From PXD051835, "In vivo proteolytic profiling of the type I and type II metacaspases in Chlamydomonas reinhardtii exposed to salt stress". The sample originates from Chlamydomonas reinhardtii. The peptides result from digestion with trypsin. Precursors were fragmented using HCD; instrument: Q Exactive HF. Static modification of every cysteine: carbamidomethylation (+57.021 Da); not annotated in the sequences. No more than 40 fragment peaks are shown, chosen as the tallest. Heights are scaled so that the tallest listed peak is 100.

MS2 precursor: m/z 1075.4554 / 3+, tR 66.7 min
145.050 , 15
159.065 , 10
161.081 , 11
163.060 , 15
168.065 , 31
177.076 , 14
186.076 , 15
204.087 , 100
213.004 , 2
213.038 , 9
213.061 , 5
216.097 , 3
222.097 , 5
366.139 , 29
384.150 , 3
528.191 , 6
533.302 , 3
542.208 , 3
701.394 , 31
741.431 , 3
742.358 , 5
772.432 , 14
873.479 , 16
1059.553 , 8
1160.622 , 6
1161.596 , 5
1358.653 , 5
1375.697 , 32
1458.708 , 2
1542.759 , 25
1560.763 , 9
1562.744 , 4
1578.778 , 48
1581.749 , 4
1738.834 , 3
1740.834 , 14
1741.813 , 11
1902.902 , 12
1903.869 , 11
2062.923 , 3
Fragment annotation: 533.30 y5; 701.39 y7 +PA; 772.43 y8 +A; 873.48 y9 +T; 1059.55 y10 +W; 1160.62 y11 +T; 216.10 b2 +NT; 168.07 ox HexNAc-2H2O; 186.08 ox HexNAc-H2O; 204.09 ox HexNAc; 366.14 ox HexHexNAc; 528.19 ox Hex2HexNAc; 1375.70 Y0; 1578.78 Y1
What it could be: {"NTTWTAPAGTTVR carrying about 1849 Da of N-glycan of unsettled composition": "probable, 90%"}